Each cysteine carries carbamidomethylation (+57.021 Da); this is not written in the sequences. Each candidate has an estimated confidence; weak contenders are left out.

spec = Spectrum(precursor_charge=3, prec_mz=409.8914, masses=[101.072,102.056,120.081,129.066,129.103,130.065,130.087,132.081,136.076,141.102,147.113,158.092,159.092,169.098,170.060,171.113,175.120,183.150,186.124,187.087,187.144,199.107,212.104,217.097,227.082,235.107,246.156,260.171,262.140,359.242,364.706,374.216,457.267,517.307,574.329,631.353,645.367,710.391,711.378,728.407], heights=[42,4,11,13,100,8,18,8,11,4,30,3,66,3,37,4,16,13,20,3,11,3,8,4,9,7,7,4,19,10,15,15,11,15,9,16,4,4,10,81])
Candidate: none found
Neutral mass: 1226.652 Da

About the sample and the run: Sample from Neurospora crassa. Sample conditions: strain: FGSC 2489; genotype: wild type; medium: Vogel's salts, pre-grown on 2% sucrose; treatment: cellobiose; dose: 0.5%; time: 2 minute. Proteins were cut into peptides with trypsin. Instrument used: Q Exactive.